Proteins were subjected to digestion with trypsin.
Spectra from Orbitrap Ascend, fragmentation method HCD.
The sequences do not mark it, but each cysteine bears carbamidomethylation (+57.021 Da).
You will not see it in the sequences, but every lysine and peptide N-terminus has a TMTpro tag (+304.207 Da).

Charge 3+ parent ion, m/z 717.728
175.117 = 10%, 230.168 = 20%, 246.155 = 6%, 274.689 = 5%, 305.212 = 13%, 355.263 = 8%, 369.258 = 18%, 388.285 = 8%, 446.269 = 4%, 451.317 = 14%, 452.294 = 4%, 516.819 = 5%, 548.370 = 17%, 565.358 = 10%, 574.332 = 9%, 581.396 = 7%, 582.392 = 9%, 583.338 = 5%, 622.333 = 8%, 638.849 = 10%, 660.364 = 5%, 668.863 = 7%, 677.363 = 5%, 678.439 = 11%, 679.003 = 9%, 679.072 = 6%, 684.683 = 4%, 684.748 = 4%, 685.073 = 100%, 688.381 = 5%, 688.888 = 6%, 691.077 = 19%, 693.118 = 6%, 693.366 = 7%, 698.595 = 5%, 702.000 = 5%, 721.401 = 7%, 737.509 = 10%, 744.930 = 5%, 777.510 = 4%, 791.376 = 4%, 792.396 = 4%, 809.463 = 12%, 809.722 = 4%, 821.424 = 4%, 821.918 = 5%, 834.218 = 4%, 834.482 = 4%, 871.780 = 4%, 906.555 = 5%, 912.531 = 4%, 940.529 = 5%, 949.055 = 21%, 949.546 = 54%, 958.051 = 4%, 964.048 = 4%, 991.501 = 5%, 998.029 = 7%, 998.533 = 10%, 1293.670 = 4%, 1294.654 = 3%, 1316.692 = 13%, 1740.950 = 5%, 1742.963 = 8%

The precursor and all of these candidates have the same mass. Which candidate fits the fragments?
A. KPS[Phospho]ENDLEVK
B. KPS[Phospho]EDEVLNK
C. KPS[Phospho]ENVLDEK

The answer is B.

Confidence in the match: very strong, 99%
Peak assignments:
intact tag	305.212
b1(2+)	369.258
y1	451.317
b3-H3PO4(2+)	452.294
b4-H3PO4(2+)	516.819
y2	565.358
b5-H3PO4(2+)	574.332
b6-H3PO4(2+)	638.849
y3	678.439
precursor-H3PO4(3+)	685.073
b7-H3PO4(2+)	688.381
b7-H3PO4(2+) 13C	688.888
b1	737.509
b8-H3PO4(2+)	744.930
y4	777.510
y5	906.555
y9-H3PO4	1316.692